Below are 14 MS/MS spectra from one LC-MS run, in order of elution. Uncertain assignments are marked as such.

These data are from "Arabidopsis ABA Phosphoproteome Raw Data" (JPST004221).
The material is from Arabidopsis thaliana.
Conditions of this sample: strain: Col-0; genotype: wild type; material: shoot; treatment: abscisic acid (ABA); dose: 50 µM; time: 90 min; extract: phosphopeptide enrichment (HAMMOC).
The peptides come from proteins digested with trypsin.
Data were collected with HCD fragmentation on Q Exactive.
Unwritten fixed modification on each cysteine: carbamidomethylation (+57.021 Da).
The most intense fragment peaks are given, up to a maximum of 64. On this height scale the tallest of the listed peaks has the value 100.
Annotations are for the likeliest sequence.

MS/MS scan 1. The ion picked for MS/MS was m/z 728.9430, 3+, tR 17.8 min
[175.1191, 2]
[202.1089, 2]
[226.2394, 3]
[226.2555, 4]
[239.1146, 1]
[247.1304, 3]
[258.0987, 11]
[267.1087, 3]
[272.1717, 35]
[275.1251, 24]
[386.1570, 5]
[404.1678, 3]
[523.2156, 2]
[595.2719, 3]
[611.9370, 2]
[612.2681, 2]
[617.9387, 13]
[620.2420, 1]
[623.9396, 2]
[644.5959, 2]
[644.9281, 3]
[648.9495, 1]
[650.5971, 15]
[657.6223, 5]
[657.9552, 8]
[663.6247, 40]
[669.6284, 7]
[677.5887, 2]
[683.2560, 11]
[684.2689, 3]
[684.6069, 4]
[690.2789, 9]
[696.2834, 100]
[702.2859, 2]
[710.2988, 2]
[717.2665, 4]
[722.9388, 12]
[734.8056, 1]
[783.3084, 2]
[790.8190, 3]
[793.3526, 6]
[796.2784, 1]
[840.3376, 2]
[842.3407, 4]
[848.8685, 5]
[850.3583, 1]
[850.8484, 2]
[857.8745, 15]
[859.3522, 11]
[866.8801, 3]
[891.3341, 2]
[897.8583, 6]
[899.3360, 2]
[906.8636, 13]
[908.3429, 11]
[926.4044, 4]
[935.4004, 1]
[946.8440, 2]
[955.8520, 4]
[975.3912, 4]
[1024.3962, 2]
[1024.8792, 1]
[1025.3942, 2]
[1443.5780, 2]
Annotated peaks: 175.1191 -> y1, 239.1146 -> TH internal, 247.1304 -> a2, 267.1087 -> HE internal, 272.1717 -> y2, 275.1251 -> b2, 386.1570 -> b3-H2O, 404.1678 -> b3, 523.2156 -> y8-H3PO4++, 595.2719 -> y4, 620.2420 -> b5, 683.2560 -> y16+++, 696.2834 -> prec-H3PO4+++, 710.2988 -> y5, 722.9388 -> prec-H2O+++, 783.3084 -> b6, 842.3407 -> y14-H3PO4++, 891.3341 -> y14++, 906.8636 -> y15-H3PO4++, 908.3429 -> b15-H3PO4++, 946.8440 -> y15-H2O++, 955.8520 -> y15++, 975.3912 -> y16-H3PO4++
Peptide: HHESEYGTTHS(ph)EDRS(ph)PR
Match probability: 0.90

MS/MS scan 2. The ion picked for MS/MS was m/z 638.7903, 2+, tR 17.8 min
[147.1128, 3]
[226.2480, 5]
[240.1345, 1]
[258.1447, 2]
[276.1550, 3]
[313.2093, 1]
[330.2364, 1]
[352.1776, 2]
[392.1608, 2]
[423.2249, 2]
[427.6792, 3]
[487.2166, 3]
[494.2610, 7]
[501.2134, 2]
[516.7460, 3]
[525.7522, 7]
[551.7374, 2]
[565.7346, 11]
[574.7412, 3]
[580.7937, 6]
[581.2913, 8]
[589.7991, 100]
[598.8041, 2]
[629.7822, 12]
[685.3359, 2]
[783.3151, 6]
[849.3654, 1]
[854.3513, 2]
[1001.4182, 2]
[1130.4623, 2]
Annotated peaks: 147.1128 -> y1, 258.1447 -> y2-H2O, 276.1550 -> y2, 313.2093 -> b2, 392.1608 -> b6++, 423.2249 -> y3, 427.6792 -> b7++, 494.2610 -> y4, 501.2134 -> b8++, 516.7460 -> b9-H3PO4++, 551.7374 -> y9-H2O++, 565.7346 -> b9++, 589.7991 -> prec-H3PO4++, 629.7822 -> prec-H2O++, 685.3359 -> b6-H3PO4, 783.3151 -> b6, 854.3513 -> b7, 1001.4182 -> b8, 1130.4623 -> b9
Peptide: RRS(ph)TSDAFEK
Match probability: 0.55
Other contenders: RRSTS(ph)DAFEK [0.25]; RRST(ph)SDAFEK [0.20]

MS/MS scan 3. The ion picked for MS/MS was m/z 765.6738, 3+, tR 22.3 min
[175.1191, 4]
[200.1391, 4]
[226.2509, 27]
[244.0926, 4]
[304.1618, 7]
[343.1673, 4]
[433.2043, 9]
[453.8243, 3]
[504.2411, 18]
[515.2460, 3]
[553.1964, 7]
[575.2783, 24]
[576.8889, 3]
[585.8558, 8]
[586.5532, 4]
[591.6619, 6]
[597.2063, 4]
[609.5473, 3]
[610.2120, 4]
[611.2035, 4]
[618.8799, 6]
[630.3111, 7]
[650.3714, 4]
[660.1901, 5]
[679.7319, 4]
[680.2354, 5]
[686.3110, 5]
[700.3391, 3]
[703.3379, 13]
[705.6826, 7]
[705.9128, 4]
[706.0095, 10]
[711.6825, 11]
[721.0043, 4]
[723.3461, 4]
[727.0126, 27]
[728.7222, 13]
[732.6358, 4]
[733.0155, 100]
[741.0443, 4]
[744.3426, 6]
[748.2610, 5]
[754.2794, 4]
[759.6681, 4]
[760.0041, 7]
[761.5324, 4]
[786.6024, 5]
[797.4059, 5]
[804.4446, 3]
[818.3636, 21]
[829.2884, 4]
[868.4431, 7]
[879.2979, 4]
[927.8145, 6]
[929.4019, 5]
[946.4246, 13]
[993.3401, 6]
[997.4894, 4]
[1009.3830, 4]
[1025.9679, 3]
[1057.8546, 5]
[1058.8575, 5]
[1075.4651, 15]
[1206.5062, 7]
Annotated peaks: 200.1391 -> b2, 515.2460 -> b10-H3PO4++, 630.3111 -> b6, 650.3714 -> y6, 733.0155 -> prec-H3PO4+++, 744.3426 -> prec-CH4SO+++, 759.6681 -> prec-H2O+++, 760.0041 -> prec-NH3+++, 797.4059 -> y7, 804.4446 -> y8-CH4SO, 868.4431 -> y8, 997.4894 -> y9, 1025.9679 -> b20-H3PO4++
Peptide: KAETEASS(ph)KDGNEAM(ox)TTSTIK
Match probability: 0.50
Other contenders: KAETEAS(ph)SKDGNEAM(ox)TTSTIK [0.40]

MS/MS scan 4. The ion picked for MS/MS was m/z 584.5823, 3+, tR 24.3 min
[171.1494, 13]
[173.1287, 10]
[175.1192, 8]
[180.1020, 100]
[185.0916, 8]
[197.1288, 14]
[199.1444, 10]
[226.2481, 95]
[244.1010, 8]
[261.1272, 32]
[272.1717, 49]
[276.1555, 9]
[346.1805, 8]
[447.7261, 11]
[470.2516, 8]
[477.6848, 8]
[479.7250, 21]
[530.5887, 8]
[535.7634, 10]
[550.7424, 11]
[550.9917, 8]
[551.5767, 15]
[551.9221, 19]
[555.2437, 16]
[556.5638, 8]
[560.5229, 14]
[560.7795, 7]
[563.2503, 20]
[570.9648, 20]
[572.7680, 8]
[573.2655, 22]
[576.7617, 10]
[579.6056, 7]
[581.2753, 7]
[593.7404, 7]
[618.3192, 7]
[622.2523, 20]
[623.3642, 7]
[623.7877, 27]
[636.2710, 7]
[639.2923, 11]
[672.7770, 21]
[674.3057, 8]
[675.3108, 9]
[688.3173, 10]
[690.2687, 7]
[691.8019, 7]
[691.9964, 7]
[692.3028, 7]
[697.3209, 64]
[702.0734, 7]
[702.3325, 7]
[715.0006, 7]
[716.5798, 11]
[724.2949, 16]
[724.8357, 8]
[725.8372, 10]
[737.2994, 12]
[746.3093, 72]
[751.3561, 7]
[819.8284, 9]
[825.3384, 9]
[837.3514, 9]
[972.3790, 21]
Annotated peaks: 175.1192 -> y1, 197.1288 -> b2-CH4SO, 261.1272 -> b2, 272.1717 -> y2, 551.9221 -> prec-H3PO4+++, 563.2503 -> prec-CH4SO+++, 573.2655 -> y11-H3PO4++, 593.7404 -> y10++, 622.2523 -> y11++, 623.7877 -> y12-H3PO4++, 672.7770 -> y12++, 691.8019 -> b13-H3PO4++, 692.3028 -> b13-H3PO4++ iso1, 697.3209 -> y13-H3PO4++, 737.2994 -> y13-H2O++, 746.3093 -> y13++, 819.8284 -> y14++
Peptide: LM(ox)FTGGNSSHHQS(ph)PR
Match probability: 0.85
Other contenders: LM(ox)FTGGNSS(ph)HHQSPR [0.10]

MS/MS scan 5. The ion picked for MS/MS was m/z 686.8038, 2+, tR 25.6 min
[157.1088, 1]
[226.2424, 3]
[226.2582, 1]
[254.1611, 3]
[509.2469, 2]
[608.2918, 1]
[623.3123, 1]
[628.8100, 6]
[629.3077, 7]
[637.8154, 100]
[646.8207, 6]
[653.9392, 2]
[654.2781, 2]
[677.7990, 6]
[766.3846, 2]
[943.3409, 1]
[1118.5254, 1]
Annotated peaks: 157.1088 -> y1-H2O, 254.1611 -> b2, 509.2469 -> y5, 623.3123 -> b6-NH3, 637.8154 -> prec-H3PO4++, 677.7990 -> prec-H2O++, 766.3846 -> b8-H3PO4, 1118.5254 -> y12-H3PO4
Peptide: RPESGLGS(ph)GYGGR
Match probability: 0.55
Other contenders: RPES(ph)GLGSGYGGR [0.30]

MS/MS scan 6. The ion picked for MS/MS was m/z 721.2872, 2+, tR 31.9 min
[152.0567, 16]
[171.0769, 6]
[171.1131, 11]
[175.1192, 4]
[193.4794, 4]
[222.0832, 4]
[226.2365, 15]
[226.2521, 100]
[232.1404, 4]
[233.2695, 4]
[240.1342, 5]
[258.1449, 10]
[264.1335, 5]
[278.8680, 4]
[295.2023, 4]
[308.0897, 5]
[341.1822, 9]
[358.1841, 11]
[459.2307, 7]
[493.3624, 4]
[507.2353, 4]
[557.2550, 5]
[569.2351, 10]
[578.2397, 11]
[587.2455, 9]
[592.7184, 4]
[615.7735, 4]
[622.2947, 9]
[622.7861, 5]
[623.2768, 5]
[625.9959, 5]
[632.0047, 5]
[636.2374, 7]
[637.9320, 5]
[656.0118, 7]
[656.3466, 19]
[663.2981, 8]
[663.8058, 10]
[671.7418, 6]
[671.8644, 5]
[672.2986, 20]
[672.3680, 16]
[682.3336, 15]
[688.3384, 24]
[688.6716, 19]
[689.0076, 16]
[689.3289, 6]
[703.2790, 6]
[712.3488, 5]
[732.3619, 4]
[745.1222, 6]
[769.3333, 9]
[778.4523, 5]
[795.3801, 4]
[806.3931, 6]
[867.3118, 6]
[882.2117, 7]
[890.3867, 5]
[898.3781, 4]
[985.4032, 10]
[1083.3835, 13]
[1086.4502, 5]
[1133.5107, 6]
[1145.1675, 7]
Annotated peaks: 171.1131 -> b2, 175.1192 -> y1, 232.1404 -> y2, 240.1342 -> b3-H2O, 258.1449 -> b3, 341.1822 -> b4-H2O, 358.1841 -> y4-H3PO4, 459.2307 -> y5-H3PO4, 557.2550 -> b6-H2O, 587.2455 -> y11-H3PO4++, 592.7184 -> y10++, 622.2947 -> y6-H3PO4, 636.2374 -> y11++, 672.2986 -> prec-H3PO4++, 769.3333 -> y7-H3PO4, 867.3118 -> y7, 898.3781 -> y8-H3PO4, 985.4032 -> y9-H3PO4, 1083.3835 -> y9, 1086.4502 -> y10-H3PO4
Peptide: GLSTSEM(ox)YTGS(ph)GR
Match probability: 0.90
Other contenders: GLSTSEM(ox)YT(ph)GSGR [0.05]

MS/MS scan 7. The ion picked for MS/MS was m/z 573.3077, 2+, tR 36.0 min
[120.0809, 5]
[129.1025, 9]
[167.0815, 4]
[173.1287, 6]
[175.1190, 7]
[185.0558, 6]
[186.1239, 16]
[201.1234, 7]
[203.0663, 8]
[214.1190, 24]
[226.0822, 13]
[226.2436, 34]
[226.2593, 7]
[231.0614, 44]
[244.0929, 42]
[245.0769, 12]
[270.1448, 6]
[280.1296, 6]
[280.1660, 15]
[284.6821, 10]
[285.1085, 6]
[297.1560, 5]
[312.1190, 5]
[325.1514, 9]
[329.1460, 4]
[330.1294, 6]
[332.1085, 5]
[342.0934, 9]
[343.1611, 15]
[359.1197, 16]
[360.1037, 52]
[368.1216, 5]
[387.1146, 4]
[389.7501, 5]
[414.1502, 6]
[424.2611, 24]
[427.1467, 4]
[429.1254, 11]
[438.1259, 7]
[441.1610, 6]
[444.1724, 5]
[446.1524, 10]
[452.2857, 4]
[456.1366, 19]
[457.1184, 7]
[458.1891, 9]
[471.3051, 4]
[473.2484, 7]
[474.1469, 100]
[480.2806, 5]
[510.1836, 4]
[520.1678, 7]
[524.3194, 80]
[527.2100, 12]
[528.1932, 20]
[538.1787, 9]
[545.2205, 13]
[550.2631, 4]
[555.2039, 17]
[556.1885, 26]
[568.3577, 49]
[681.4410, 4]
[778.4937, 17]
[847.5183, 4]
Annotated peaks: 173.1287 -> a2, 175.1190 -> y1, 201.1234 -> b2, 270.1448 -> b3-H3PO4, 284.6821 -> y5++, 368.1216 -> b3, 389.7501 -> y7++, 424.2611 -> y8-H3PO4++, 471.3051 -> y4, 473.2484 -> y8++, 480.2806 -> b5-H3PO4, 524.3194 -> prec-H3PO4++, 568.3577 -> y5, 681.4410 -> y6, 778.4937 -> y7, 847.5183 -> y8-H3PO4
Peptide: SIS(ph)PLPPAKR
Match probability: 0.99

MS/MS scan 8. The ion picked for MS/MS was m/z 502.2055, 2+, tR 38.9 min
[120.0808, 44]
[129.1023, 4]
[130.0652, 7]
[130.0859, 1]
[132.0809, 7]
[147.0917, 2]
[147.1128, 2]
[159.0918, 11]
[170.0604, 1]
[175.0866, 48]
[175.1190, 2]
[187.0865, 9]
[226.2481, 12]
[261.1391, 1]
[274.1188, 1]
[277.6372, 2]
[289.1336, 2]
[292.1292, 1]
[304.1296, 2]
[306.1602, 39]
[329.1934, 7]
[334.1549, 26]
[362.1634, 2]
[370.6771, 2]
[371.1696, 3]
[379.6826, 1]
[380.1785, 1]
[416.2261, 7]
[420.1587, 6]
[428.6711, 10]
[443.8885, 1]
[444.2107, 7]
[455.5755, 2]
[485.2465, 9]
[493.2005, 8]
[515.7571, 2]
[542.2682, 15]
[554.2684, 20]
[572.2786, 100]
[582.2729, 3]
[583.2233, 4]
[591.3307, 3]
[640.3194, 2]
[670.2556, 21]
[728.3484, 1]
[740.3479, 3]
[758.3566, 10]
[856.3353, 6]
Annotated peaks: 120.0808 -> F immonium, 159.0918 -> W immonium, 175.1190 -> y1, 274.1188 -> WS internal, 306.1602 -> a2, 329.1934 -> y3, 334.1549 -> b2, 379.6826 -> y7-H3PO4++, 416.2261 -> y4, 420.1587 -> y7-NH3++, 428.6711 -> y7++, 485.2465 -> y5-H3PO4, 493.2005 -> prec-H2O++, 572.2786 -> y6-H3PO4, 583.2233 -> y5, 670.2556 -> y6, 758.3566 -> y7-H3PO4, 856.3353 -> y7
Peptide: FWSS(ph)SPGR
Match probability: 0.95

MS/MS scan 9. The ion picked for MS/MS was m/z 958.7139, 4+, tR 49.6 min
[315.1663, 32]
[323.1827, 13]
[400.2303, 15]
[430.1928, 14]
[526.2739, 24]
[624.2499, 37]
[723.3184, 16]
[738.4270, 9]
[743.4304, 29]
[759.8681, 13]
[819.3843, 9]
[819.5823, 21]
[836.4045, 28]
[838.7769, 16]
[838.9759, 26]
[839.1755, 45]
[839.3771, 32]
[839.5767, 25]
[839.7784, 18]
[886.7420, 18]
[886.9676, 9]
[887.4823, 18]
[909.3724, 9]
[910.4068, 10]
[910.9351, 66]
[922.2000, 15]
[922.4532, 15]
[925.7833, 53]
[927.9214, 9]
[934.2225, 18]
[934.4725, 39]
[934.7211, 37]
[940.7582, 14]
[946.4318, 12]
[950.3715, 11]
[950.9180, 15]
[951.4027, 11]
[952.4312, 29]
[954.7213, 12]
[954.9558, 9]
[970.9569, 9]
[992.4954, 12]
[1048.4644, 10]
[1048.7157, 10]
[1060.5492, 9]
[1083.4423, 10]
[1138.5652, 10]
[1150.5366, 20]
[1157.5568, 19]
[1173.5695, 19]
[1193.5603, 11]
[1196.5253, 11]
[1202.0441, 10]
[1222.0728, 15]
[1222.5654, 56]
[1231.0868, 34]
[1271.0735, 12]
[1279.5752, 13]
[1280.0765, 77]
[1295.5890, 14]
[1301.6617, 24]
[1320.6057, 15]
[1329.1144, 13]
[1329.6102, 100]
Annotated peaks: 323.1827 -> b3-H3PO4, 759.8681 -> b14++, 934.2225 -> prec-H3PO4++++, 934.4725 -> prec-H3PO4++++ iso1, 934.7211 -> prec-H3PO4++++ iso2, 1157.5568 -> y24++, 1193.5603 -> y36+++, 1202.0441 -> b24++, 1301.6617 -> y13
Peptide: RPS(ph)PAKDASVETAKPDAAASGEGEKPVAVTEAEGTKAE
Match probability: 0.50
Other contenders: RPSPAKDAS(ph)VETAKPDAAASGEGEKPVAVTEAEGTKAE [0.05]

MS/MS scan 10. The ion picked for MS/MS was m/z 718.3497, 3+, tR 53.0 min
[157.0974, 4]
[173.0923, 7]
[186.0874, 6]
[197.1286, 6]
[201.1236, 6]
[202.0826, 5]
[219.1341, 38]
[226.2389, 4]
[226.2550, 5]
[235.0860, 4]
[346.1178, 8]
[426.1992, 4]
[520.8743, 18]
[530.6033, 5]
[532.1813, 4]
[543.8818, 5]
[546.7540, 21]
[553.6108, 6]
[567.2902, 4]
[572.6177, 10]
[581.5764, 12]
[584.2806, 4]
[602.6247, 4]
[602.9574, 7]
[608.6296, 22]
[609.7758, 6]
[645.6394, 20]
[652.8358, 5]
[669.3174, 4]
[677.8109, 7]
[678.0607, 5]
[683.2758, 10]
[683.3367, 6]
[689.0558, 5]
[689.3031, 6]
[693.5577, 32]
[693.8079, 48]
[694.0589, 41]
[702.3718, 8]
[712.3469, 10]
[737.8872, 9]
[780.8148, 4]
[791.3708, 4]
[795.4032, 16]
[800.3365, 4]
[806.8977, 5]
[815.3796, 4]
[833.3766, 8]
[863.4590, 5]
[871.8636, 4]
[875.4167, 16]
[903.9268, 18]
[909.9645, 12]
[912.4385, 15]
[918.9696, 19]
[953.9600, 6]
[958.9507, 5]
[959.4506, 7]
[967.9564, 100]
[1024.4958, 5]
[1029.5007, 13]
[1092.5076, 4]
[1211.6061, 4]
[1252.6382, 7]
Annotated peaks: 157.0974 -> b2, 186.0874 -> GQ internal, 197.1286 -> PV internal, 201.1236 -> y2-H2O, 219.1341 -> y2, 346.1178 -> CGQ internal, 652.8358 -> b13++, 683.2758 -> b7, 702.3718 -> b14++, 712.3469 -> prec-H2O+++, 737.8872 -> b15++, 795.4032 -> b16++, 875.4167 -> b17++, 903.9268 -> b18++, 918.9696 -> b19-H3PO4++, 958.9507 -> b19-H2O++, 959.4506 -> b19-NH3++, 967.9564 -> b19++, 1024.4958 -> b20++, 1029.5007 -> y10-H2O
Peptide: VGSS(ph)SGKPTKPVVVADCGQLS
Match probability: 0.35
Other contenders: VGSSS(ph)GKPTKPVVVADCGQLS [0.30]; VGS(ph)SSGKPTKPVVVADCGQLS [0.25]

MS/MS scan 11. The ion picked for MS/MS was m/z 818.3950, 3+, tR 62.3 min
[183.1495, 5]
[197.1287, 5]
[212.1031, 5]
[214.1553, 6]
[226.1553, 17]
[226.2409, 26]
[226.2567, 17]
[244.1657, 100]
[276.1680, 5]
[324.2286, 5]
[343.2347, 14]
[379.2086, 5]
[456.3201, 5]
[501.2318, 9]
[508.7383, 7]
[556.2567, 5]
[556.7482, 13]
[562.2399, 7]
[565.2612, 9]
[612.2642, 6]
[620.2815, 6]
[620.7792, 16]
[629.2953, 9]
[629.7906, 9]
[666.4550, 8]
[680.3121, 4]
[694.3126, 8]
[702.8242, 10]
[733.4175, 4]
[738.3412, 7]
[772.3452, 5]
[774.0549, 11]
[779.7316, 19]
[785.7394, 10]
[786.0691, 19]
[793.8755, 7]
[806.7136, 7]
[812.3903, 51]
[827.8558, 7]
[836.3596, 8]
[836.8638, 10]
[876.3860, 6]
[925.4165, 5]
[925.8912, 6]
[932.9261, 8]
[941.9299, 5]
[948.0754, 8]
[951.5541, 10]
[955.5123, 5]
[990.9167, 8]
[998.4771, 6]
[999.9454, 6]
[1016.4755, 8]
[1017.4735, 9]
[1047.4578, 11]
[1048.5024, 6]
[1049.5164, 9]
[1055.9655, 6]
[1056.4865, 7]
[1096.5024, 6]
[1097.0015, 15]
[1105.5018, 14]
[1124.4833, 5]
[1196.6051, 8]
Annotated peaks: 197.1287 -> VP internal, 214.1553 -> a2, 226.1553 -> y2-H2O, 244.1657 -> y2, 324.2286 -> PIL internal, 343.2347 -> y3, 379.2086 -> b3, 456.3201 -> y4, 501.2318 -> b8++, 556.2567 -> b9-H2O++, 556.7482 -> b9-NH3++, 565.2612 -> b9++, 620.2815 -> b10-H2O++, 620.7792 -> b10-NH3++, 629.2953 -> b10++, 666.4550 -> y6, 694.3126 -> b11-NH3++, 702.8242 -> b11++, 785.7394 -> prec-H3PO4+++, 786.0691 -> prec-H3PO4+++ iso1, 812.3903 -> prec-H2O+++, 951.5541 -> y9-H3PO4, 990.9167 -> b16-NH3++, 1047.4578 -> b17-NH3++, 1055.9655 -> b17++, 1096.5024 -> b18-H2O++, 1097.0015 -> b18-NH3++, 1105.5018 -> b18++, 1196.6051 -> y10
Peptide: QLHQDHNQQQFSS(ph)EPILVPK
Match probability: 0.60
Other contenders: QLHQDHNQQQFS(ph)SEPILVPK [0.30]

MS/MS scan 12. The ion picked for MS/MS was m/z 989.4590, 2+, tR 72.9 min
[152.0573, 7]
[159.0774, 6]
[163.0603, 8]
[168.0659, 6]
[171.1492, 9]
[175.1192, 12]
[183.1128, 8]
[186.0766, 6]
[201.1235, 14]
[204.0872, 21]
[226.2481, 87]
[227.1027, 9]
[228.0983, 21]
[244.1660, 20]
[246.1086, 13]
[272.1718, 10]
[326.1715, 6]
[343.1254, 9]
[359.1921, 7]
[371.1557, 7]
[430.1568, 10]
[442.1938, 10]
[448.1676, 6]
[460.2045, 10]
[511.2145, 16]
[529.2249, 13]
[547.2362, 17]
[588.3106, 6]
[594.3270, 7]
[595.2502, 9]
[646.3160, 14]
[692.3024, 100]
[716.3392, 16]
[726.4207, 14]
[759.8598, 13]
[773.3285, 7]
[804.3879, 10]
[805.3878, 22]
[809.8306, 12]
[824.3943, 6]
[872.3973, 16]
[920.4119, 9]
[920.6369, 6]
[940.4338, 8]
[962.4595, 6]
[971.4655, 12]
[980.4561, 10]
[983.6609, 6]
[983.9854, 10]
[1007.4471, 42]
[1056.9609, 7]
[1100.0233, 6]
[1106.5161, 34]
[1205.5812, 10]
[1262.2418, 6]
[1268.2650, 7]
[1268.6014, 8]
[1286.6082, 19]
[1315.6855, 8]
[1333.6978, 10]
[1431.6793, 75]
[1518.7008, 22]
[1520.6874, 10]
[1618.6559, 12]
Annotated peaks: 159.0774 -> SA internal, 227.1027 -> PE internal, 228.0983 -> SSA-H2O internal, 244.1660 -> y2, 246.1086 -> SSA internal, 326.1715 -> PEV internal, 371.1557 -> b4-H2O, 442.1938 -> b5-H2O, 460.2045 -> b5, 529.2249 -> b6-H2O, 547.2362 -> b6, 594.3270 -> y6-H3PO4, 595.2502 -> y5, 692.3024 -> y6, 716.3392 -> y13++, 759.8598 -> y14++, 773.3285 -> b8, 805.3878 -> y7, 872.3973 -> b9, 920.4119 -> y8, 971.4655 -> b10, 980.4561 -> prec-H2O++, 1007.4471 -> y9, 1106.5161 -> y10, 1205.5812 -> y11, 1268.6014 -> b13-H2O, 1286.6082 -> b13, 1333.6978 -> y13-H3PO4, 1431.6793 -> y13, 1518.7008 -> y14
Peptide: VDSSASPEVVSDLPPSS(ph)PK
Match probability: 0.85
Other contenders: VDSSASPEVVSDLPPS(ph)SPK [0.10]

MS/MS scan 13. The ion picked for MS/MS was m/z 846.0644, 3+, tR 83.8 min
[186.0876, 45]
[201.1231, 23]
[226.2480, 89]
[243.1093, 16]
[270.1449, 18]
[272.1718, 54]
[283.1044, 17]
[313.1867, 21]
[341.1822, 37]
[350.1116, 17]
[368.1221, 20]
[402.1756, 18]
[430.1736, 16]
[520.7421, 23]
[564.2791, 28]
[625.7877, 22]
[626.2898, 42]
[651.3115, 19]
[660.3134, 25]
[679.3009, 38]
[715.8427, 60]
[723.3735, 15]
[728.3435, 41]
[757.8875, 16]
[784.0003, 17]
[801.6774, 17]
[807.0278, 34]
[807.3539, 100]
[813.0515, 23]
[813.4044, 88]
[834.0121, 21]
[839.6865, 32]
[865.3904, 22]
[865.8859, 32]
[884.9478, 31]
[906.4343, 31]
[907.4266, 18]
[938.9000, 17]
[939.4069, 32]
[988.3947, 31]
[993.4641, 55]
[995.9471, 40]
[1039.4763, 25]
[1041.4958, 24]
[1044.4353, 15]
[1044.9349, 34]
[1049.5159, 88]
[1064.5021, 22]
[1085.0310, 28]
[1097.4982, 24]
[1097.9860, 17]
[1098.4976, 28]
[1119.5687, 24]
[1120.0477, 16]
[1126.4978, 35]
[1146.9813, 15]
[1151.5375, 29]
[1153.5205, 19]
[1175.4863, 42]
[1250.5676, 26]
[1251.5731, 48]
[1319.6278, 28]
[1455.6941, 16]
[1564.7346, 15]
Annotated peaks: 201.1231 -> b2, 270.1449 -> b3-H3PO4, 272.1718 -> y2, 341.1822 -> b4-H3PO4, 350.1116 -> b3-H2O, 368.1221 -> b3, 564.2791 -> y4, 651.3115 -> y12-H2O++, 660.3134 -> y12++, 679.3009 -> y5, 723.3735 -> b16-H3PO4++, 807.3539 -> y6, 813.4044 -> prec-H3PO4+++, 906.4343 -> y7, 993.4641 -> y8, 1049.5159 -> y20++, 1064.5021 -> y9, 1085.0310 -> y21++, 1098.4976 -> b11-H2O, 1119.5687 -> b12-H3PO4, 1151.5375 -> y10, 1319.6278 -> y12, 1564.7346 -> y15
Peptide: SLS(ph)APLSVHGSTPASASVQDYEPR
Match probability: 0.80
Other contenders: S(ph)LSAPLSVHGSTPASASVQDYEPR [0.20]

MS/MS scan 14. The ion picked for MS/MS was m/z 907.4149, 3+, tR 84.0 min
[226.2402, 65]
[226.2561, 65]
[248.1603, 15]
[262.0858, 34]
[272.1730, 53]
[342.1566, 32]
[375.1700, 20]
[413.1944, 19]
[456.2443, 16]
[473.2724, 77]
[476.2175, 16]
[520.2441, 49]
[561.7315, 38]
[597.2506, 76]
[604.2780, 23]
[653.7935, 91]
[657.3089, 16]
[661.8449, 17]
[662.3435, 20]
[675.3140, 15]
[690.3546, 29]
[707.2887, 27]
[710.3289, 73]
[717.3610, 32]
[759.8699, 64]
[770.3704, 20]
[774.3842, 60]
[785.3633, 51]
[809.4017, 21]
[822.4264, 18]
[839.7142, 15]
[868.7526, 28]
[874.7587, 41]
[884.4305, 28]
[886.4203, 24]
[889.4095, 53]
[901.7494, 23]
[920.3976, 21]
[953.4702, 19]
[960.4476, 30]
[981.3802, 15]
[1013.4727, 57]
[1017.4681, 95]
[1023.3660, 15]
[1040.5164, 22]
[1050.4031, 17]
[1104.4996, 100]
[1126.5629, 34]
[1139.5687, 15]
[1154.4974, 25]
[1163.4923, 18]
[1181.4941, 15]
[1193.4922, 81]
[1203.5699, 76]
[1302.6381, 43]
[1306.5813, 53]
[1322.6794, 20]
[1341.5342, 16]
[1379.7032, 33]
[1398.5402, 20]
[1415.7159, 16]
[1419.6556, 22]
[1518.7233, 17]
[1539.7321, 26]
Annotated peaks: 342.1566 -> b3, 413.1944 -> b4, 456.2443 -> y4-CH4SO, 520.2441 -> y4, 657.3089 -> y5, 661.8449 -> y12++, 662.3435 -> y12++ iso1, 690.3546 -> y13++, 710.3289 -> y6-H2O, 770.3704 -> y14++, 785.3633 -> y7, 874.7587 -> prec-H3PO4+++, 884.4305 -> y8, 981.3802 -> b9, 1013.4727 -> y9, 1050.4031 -> b10-H2O, 1126.5629 -> y10, 1163.4923 -> b11-H2O, 1181.4941 -> b11, 1322.6794 -> y12, 1341.5342 -> b12, 1379.7032 -> y13, 1539.7321 -> y14
Peptide: GFHAS(ph)SSINSLCGPVIEVGAHPEM(ox)K
Match probability: 0.50
Other contenders: GFHASS(ph)SINSLCGPVIEVGAHPEM(ox)K [0.25]; GFHASSS(ph)INSLCGPVIEVGAHPEM(ox)K [0.20]